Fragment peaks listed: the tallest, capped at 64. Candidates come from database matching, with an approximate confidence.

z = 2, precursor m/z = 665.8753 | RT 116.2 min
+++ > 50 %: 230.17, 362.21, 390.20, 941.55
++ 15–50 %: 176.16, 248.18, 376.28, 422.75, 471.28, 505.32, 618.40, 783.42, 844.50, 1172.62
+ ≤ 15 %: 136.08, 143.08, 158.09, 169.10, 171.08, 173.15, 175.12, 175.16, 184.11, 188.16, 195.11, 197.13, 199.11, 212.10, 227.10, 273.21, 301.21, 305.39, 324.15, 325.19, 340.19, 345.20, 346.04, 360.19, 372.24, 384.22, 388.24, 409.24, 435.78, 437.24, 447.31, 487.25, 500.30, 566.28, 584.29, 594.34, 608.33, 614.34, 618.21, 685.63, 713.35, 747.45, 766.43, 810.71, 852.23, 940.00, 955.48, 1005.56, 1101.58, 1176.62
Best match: (+229.16)-C(+57.02)PPELEK(+229.16) (secure)
Mods: a TMT 6/10/11-plex tag on the N-terminus, carbamidomethylation on C1 and a TMT 6/10/11-plex tag on K7
Chemical formula: C53[13C]8H101N11[15N]2O17S
Monoisotopic mass: 1329.7368 Da
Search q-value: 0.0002
Protein match: IgGFc-binding protein (FCGBP, Q9Y6R7)
Neutral mass: 1329.736 Da
Stretches of unproven order: none
Peak identities:
376.28 → y1
505.32 → y2
618.40 → y3
747.45 → y4
844.50 → y5
422.75 → y5++
941.55 → y6
471.28 → y6++
390.20 → b1
487.25 → b2
713.35 → b4
955.48 → b6
362.21 → a1
195.11 → int(PP)
199.11 → int(PE-CO)
227.10 → int(PE)
324.15 → int(PPE)
340.19 → int(PEL)
437.24 → int(PPEL)
566.28 → int(PPELE)
230.17 → whole tag

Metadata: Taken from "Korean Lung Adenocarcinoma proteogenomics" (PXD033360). Organism: Homo sapiens. Sample details: material: lung tissue; clinical group: never-smoker lung adenocarcinoma without EGFR or ALK alteration; extract: tryptic peptides, high-pH reversed-phase fraction, global proteome; fraction: 10. The sample was digested using trypsin. Fragment spectra were generated by HCD and measured on Q Exactive.